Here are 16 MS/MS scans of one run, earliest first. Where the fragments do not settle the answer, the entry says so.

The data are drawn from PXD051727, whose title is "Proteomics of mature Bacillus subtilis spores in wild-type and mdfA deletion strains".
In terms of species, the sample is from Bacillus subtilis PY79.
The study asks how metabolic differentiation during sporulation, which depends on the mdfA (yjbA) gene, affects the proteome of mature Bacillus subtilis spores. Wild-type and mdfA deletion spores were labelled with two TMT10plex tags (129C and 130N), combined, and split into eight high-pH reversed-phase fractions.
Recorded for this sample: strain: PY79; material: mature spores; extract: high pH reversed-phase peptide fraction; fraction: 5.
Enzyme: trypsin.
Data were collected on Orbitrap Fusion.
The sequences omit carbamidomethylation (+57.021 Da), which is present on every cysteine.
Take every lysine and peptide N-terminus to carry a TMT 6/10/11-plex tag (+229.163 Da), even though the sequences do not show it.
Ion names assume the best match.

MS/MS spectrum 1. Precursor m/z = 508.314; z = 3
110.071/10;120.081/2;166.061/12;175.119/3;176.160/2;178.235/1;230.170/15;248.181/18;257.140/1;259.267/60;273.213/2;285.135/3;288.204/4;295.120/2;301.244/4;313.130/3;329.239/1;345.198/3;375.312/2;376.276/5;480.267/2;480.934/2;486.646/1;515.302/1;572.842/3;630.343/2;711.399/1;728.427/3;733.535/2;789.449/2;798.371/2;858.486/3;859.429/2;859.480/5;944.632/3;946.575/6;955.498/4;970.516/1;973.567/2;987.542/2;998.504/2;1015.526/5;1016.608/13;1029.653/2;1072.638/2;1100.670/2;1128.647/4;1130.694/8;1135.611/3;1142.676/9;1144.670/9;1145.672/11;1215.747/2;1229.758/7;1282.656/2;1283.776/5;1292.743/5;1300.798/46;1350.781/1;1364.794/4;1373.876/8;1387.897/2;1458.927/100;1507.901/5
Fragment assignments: 230.170 (tag ion) | 1130.694 (y6-CH4SO) | 376.276 (y1) | 301.244 (a1) | 944.632 (y4-CH4SO) | 733.535 (y2) | 515.302 (b3) | 329.239 (b1)
Rank 1: VGEQM[Oxidation]KK
Confidence: possible

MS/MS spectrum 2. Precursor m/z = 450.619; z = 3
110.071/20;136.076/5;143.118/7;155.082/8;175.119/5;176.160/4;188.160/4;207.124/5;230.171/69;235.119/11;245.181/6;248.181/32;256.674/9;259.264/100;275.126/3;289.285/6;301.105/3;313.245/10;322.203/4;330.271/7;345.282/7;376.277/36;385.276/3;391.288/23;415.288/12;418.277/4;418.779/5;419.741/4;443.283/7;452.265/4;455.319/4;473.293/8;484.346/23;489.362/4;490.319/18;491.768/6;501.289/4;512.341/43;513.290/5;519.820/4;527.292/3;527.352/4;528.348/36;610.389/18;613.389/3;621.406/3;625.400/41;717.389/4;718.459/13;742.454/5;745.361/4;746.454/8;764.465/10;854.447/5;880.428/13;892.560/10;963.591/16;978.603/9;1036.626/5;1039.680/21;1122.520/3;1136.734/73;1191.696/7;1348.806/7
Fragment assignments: none made
Rank 1: unassigned

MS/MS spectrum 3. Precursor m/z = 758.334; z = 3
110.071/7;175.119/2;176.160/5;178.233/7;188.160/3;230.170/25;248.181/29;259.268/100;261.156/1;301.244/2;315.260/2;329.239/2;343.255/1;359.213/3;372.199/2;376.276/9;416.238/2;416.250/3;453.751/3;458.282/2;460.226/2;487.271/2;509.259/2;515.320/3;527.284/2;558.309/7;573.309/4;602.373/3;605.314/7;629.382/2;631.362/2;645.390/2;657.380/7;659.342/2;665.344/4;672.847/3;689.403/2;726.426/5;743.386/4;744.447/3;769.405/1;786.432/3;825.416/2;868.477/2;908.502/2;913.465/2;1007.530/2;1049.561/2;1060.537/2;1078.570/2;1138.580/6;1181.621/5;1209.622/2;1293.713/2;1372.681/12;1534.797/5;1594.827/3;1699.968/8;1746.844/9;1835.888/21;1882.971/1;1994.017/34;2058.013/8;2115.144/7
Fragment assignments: none made
Rank 1: no confident match

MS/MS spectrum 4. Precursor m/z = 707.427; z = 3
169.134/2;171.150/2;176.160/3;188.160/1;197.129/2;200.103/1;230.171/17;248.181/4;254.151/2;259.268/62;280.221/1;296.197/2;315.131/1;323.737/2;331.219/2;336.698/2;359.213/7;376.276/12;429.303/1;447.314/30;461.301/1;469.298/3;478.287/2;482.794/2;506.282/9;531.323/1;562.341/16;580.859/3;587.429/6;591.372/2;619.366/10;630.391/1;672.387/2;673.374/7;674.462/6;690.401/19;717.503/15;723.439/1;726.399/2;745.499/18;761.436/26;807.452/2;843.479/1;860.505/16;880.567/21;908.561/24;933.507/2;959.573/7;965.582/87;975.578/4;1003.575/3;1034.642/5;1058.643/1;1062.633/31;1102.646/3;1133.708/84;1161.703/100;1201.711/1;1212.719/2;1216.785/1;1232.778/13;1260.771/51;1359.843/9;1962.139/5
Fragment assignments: none made
Rank 1: unidentified

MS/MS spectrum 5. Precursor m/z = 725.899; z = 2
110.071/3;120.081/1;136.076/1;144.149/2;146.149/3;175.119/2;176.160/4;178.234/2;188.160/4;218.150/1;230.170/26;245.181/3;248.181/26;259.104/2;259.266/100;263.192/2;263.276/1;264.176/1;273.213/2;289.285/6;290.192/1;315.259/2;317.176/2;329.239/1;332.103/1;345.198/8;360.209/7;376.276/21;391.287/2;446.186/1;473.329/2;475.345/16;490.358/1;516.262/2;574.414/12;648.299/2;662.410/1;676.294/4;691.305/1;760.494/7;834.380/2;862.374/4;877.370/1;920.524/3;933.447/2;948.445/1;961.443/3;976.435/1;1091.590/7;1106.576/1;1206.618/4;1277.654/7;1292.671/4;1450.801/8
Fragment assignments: none made
Rank 1: unknown

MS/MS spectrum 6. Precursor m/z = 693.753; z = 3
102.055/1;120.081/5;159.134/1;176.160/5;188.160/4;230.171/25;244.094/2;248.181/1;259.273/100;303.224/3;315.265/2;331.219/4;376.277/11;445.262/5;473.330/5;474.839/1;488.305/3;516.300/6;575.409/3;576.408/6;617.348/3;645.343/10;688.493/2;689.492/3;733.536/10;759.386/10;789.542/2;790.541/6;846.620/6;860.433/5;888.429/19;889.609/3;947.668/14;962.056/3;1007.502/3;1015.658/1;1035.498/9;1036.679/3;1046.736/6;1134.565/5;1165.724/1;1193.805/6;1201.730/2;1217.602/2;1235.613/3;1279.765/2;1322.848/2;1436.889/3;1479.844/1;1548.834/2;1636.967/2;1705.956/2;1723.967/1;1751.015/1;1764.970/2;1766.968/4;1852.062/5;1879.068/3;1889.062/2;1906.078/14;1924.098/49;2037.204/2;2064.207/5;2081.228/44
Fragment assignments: none made
Rank 1: no reliable match
Some peaks fit a peptide that may have been co-isolated: TNAENEFVTIKK (3+), giving 376.277 (y1) | 445.262 (b2) | 516.300 (b3) | 645.343 (b4) | 733.536 (y2) | 759.386 (b5) | 846.620 (y3) | 888.429 (b6) | 947.668 (y4) | 1035.498 (b7) | 1046.736 (y5) | 1134.565 (b8) | 1193.805 (y6) | 1235.613 (b9) | 1322.848 (y7) | 1436.889 (y8) | 1636.967 (y10) | 1705.956 (b11) | 1751.015 (y11)

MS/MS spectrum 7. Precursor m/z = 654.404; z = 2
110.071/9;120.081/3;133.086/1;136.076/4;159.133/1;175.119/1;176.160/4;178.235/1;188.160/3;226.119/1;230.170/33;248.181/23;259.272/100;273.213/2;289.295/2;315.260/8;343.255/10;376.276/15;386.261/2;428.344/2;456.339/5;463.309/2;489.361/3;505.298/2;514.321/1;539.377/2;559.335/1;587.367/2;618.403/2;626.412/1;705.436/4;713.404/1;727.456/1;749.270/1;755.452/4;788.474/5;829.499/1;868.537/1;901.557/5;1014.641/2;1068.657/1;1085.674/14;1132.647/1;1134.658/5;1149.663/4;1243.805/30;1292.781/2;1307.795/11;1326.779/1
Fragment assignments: 230.170 (tag ion) | 376.276 (y1) | 1307.795 (prec) | 343.255 (b1) | 315.260 (a1) | 901.557 (y6-CH4SO) | 456.339 (b2) | 788.474 (y5-CH4SO) | 755.452 (b5-CH4SO) | 705.436 (y4) | 489.361 (y2) | 428.344 (a2) | 618.403 (y3) | 539.377 (b3-CH4SO) | 868.537 (b6-CH4SO) | 626.412 (b4-CH4SO)
Rank 1: LLM[Oxidation]SEIK
Confidence: probable
Explained intensity: 33%
Backbone bonds with an ion: 6 of 6
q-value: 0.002
Source protein: Uncharacterized protein YxiF (yxiF, P42298)

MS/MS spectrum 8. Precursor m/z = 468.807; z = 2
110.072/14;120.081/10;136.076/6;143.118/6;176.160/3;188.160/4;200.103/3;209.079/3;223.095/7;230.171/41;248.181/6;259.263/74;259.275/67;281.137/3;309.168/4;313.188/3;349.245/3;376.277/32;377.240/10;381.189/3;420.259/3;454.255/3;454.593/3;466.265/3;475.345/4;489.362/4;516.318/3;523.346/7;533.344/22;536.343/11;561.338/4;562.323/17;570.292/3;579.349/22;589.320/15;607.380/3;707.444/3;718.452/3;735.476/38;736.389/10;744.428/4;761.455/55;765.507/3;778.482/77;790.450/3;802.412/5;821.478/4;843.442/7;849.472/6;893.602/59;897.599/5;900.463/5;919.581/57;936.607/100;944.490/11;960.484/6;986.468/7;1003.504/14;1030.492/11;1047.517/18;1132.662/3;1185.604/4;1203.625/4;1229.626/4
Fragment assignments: none made
Rank 1: no confident match

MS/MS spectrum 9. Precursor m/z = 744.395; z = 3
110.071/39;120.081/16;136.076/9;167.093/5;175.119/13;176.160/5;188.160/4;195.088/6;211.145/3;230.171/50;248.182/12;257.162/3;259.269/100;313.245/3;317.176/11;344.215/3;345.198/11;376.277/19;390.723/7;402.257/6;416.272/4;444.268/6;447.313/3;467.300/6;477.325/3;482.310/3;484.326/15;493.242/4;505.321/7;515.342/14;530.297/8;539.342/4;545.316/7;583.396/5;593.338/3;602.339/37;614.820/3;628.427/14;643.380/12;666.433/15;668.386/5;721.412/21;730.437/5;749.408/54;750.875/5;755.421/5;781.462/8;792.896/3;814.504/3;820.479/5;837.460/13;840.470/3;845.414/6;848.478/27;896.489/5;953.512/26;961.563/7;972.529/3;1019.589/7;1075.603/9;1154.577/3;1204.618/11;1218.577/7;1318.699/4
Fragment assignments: 230.171 (tag ion) | 110.071 (Imm-H) | 721.412 (y4-H2O) | 376.277 (y1) | 837.460 (b5) | 643.380 (b3) | 136.076 (Imm-Y) | 530.297 (b2) | 390.723 (b4²⁺) | 539.342 (y2) | 344.215 (b1) | 614.820 (b8²⁺) | 840.470 (y5)
Rank 1: NWIHGYLDYTEAYK
Confidence: probable
Explained intensity: 26%
Backbone bonds with an ion: 9 of 13
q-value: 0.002
Source protein: Spore protein YkvP (ykvP, O31681)
Likely also present: DVTGFVLGGHGDDM[Oxidation]VPLVR (3+), giving 175.119 (y1) | 444.268 (b2) | 484.326 (y4) | 545.316 (b3) | 583.396 (y5) | 602.339 (b4) | 749.408 (b5) | 848.478 (b6) | 961.563 (b7) | 1075.603 (b9)

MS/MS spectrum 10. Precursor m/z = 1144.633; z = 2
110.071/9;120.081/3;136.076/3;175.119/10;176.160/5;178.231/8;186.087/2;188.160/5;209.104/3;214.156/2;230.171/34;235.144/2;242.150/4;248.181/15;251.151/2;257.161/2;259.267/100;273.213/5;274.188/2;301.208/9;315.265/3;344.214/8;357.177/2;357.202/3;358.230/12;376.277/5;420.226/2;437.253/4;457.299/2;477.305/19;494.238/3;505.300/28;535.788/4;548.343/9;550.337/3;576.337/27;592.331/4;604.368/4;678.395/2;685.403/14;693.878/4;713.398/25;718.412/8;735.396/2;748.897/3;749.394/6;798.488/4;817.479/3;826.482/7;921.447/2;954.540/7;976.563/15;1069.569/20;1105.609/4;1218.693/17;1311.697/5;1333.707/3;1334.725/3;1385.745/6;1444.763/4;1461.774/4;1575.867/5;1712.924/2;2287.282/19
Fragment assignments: none made
Rank 1: unassigned

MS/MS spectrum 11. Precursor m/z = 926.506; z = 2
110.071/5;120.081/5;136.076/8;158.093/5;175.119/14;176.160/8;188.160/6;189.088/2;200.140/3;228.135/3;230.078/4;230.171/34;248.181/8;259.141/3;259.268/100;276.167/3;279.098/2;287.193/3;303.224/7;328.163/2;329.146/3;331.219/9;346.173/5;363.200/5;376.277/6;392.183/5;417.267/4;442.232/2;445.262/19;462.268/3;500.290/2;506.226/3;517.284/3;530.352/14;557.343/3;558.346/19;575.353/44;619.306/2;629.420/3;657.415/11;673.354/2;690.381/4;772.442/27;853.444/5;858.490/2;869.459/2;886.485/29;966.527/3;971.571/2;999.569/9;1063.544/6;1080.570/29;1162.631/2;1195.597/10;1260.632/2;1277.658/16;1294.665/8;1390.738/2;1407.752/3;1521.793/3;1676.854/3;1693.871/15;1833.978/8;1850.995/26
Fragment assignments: none made
Rank 1: no reliable match

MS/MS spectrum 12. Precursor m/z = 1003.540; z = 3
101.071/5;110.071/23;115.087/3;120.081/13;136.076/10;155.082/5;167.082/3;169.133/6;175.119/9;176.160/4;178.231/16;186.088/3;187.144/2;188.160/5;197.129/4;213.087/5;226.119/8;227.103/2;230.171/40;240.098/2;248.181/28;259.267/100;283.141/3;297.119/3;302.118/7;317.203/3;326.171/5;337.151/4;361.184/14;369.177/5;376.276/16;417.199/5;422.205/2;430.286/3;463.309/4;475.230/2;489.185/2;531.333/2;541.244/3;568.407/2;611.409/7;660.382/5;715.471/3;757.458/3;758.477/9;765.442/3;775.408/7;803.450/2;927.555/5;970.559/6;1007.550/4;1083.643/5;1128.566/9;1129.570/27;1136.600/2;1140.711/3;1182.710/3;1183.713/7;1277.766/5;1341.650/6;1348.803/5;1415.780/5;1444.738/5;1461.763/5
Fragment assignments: none made
Rank 1: unidentified

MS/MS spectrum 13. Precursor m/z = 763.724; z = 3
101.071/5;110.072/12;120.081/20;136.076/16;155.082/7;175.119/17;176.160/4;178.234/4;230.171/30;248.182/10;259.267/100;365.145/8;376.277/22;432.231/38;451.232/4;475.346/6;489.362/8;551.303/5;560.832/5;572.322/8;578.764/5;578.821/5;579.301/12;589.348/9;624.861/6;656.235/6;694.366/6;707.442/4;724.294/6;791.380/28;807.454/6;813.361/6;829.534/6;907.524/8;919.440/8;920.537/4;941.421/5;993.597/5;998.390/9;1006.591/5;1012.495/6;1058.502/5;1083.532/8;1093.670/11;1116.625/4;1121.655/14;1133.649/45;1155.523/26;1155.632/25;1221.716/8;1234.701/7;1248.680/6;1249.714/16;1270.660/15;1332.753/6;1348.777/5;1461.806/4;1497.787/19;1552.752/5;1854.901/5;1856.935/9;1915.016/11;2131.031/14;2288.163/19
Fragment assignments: none made
Rank 1: not identified

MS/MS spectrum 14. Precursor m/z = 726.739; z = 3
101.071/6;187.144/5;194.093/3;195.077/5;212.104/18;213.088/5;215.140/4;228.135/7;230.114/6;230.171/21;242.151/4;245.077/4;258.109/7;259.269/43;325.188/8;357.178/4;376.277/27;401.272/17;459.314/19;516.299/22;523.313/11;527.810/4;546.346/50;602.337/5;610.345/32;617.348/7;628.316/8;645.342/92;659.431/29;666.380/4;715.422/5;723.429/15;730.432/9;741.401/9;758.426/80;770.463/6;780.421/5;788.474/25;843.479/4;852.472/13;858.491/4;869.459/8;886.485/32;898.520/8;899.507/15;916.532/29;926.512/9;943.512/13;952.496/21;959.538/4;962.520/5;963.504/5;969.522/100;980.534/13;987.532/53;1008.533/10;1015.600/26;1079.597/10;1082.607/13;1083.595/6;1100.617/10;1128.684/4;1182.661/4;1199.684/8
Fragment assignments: none made
Rank 1: no confident match

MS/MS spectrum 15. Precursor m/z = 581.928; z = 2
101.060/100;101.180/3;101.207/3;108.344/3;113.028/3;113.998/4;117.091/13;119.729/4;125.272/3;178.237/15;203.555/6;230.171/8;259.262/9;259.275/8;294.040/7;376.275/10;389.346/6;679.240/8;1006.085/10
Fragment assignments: none made
Rank 1: no reliable match

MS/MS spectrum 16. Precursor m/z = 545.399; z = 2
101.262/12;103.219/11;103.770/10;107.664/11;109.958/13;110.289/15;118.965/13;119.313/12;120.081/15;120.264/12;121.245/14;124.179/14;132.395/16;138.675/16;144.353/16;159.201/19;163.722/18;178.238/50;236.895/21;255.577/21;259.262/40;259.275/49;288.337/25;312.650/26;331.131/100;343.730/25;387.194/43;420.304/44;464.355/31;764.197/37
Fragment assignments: none made
Rank 1: none found